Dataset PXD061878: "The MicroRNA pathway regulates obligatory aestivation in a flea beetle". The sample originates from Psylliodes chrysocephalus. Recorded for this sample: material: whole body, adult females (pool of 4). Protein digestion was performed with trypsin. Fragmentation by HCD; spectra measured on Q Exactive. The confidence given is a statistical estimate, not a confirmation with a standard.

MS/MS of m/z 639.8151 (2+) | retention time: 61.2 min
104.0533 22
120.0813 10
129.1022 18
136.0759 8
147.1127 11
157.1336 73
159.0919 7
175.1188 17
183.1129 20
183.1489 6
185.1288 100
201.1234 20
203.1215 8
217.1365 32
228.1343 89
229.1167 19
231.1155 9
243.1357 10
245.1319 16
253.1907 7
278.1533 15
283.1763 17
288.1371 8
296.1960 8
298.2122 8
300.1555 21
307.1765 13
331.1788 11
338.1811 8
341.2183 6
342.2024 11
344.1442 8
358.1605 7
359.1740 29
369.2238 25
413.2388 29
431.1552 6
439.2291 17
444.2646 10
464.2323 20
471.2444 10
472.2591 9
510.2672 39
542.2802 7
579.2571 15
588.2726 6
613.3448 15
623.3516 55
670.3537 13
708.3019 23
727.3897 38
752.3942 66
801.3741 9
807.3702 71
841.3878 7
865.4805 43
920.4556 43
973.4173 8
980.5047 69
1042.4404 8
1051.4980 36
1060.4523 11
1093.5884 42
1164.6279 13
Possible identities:
- AGVMIVEDWMK - secure
Error: +0.6 ppm
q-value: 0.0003
Protein: Glucose-methanol-choline oxidoreductase N-terminal domain-containing protein (PSYICH_LOCUS9199, A0A9P0CQW4)
Measured neutral mass: 1277.616 Da
Marked peaks: 228.13 is b3 | 807.37 is y6 | 920.46 is y7 | 1051.50 is y8 | 359.17 is b4 | 708.30 is y5 | 104.05 is immonium M | 464.23 is y3 | 129.10 is y1-H2O | 579.26 is y4 | 278.15 is y2 | 331.18 is a4 | 147.11 is y1 | 342.20 is IVE internal | 444.26 is a5 | 472.26 is b5 | 344.14 is VED internal | 288.14 is GVM internal | 159.09 is immonium W | 431.16 is EDW internal
Probable co-eluting peptide: LALDLEIATYR, charge 2, m/z 639.36; its peaks: 175.12 is y1 | 185.13 is b2 | 298.21 is b3 | 338.18 is y2 | 413.24 is b4 | 439.23 is y3 | 510.27 is y4 | 623.35 is y5 | 752.39 is y6 | 865.48 is y7 | 980.50 is y8 | 1093.59 is y9 | 1164.63 is y10